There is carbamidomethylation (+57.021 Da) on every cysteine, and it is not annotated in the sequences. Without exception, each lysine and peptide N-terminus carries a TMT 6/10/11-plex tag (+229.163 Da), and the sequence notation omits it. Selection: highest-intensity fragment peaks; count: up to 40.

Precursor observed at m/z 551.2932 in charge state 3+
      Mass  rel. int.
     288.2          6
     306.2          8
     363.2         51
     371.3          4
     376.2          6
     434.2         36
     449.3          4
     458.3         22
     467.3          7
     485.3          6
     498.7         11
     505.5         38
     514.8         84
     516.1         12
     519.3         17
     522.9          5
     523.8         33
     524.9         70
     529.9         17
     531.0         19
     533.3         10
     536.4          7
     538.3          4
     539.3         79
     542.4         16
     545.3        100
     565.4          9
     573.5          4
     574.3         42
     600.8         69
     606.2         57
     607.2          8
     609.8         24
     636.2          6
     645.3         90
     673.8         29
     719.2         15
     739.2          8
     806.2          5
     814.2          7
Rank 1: LSQGSGSSITAAGMR
Conf.: 99%
Formula: C64[13C]4H119N20[15N]O24S
Monoisotopic mass: 1650.8562 Da
Precursor mass error: +0.9 ppm
Identified fragments: 306.2 y2; 363.2 y3; 434.2 y4; 606.2 y6; 719.2 y7; 806.2 y8; 519.3 y11++; 523.8 b9++; 574.3 b10++; 609.8 b11++; 645.3 b12++; 673.8 b13++; 288.2 y2-H2O; 458.3 b8-H2O++; 514.8 b9-H2O++; 565.4 b10-H2O++; 600.8 b11-H2O++; 545.3 precursor-H2O+++; 607.2 y6 isotope

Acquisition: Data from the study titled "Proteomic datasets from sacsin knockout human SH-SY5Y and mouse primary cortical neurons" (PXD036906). Sample: Mus musculus. Digested with trypsin. Fragmentation by CID. Fragment tolerance: 0.5 m/z.